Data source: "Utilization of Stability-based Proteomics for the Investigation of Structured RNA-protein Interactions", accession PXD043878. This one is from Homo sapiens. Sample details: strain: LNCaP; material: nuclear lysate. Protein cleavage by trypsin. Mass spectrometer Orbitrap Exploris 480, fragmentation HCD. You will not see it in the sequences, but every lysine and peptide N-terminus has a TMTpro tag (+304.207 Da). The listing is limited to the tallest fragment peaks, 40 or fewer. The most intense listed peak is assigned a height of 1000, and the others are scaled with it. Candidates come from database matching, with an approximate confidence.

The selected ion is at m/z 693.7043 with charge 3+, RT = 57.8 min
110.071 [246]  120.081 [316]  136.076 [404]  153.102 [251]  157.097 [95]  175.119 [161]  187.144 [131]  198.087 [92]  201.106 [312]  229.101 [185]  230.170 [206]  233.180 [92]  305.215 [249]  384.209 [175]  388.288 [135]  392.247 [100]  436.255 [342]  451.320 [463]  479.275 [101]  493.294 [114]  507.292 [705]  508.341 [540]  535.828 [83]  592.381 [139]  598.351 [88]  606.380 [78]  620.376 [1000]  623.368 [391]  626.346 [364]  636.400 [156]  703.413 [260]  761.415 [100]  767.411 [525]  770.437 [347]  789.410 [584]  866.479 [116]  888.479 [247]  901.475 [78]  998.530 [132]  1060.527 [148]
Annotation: immonium F = 120.081 | int. PM-CO = 201.106 | int. PM = 229.101 | whole tag = 305.215 | b1 = 436.255 | y1 = 451.320 | b2 = 507.292 | y2 = 508.341 | a3 = 592.381 | b3 = 620.376 | y3 = 623.368 | b4-CH4SO = 703.413 | b4 = 767.411 | y4 = 770.437 | b5 = 866.479 | y5 = 901.475 | y6 = 998.530
Putative peptide: MAIM(ox)VQSPMFDGK - 0.99
Modifications: oxidation on M4; Intensity explained: 60%; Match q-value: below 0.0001; Precursor neutral mass: 2078.091 Da